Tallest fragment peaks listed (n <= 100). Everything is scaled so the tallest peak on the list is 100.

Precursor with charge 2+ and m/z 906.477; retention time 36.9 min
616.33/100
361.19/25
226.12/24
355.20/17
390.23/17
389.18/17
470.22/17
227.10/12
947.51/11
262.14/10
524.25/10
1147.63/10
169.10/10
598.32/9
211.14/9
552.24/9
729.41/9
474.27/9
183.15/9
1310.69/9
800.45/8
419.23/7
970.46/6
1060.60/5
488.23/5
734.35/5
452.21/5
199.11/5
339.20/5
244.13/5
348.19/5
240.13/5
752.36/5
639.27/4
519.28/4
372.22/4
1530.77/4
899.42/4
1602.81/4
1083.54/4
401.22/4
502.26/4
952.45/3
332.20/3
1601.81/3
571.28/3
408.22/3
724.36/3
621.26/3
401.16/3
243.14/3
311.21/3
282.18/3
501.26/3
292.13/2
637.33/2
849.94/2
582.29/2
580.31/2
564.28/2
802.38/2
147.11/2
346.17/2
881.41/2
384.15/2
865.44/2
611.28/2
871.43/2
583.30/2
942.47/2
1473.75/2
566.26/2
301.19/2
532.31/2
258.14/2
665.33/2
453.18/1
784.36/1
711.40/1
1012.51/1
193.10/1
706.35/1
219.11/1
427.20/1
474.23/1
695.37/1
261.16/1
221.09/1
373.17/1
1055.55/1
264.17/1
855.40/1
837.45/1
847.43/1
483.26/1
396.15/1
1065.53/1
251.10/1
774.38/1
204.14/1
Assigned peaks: 147.11 is y(1), 169.10 is internal-PA, 183.15 is a(2), 193.10 is internal-GY-CO, 199.11 is internal-PE-CO, 211.14 is b(2), 219.11 is internal-FA, 221.09 is internal-GY, 226.12 is internal-PAG, 227.10 is internal-PE, 240.13 is internal-EK-H2O, 244.13 is y(2)-H2O, 251.10 is internal-YS, 258.14 is internal-EK, 261.16 is internal-LF, 262.14 is y(2), 264.17 is b(3)-H2O, 282.18 is b(3), 292.13 is internal-AGY, 311.21 is a(4), 332.20 is internal-LFA, 339.20 is b(4), 348.19 is internal-SLF, 355.20 is internal-PEK, 372.22 is y(3)-H2O, 373.17 is internal-EKD, 384.15 is internal-GYY, 389.18 is internal-PAGY, 390.23 is y(3), 419.23 is internal-SLFA, 470.22 is internal-PEKD, 474.27 is a(5), 501.26 is y(4)-H2O, 502.26 is b(5), 519.28 is y(4), 552.24 is internal-PAGYY, 598.32 is y(5)-H2O, 616.33 is y(5), 637.33 is a(6), 639.27 is internal-PAGYYS, 665.33 is b(6), 711.40 is y(6)-H2O, 724.36 is a(7), 729.41 is y(6), 734.35 is b(7)-H2O, 752.36 is b(7), 800.45 is y(7), 837.45 is a(8), 847.43 is b(8)-H2O, 849.94 is y(15)^2+, 865.44 is b(8), 947.51 is y(8), 1012.51 is b(9), 1055.55 is a(10), 1060.60 is y(9), 1065.53 is b(10)-H2O, 1083.54 is b(10), 1147.63 is y(10), 1310.69 is y(11), 1473.75 is y(12), 1530.77 is y(13), 1601.81 is y(14), 1602.81 is y(14) isotope
Best candidate: IPAGYYSLFAIPEKDK
Estimated confidence: 99%
Elemental formula: C87H130N18O24; Calculated mass: 1810.9505 Da; Explained intensity: 79%; Bond coverage: 15 of 15; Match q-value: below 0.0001; Protein match: DUF2911 domain-containing protein (Fjoh_4199, A5FC63); Residues: 103-118; Species: Flavobacterium johnsoniae; Neutral mass: 1810.939 Da; Residues the ladder does not order: none

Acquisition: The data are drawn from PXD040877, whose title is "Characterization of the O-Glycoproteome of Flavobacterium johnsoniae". The biological material was derived from Flavobacterium johnsoniae UW101. Conditions of this sample: strain: UW101; material: soluble fraction; extract: SDS-PAGE gel bands, trypsin digest. Proteolysis: trypsin. MS instrument: Orbitrap Fusion Lumos.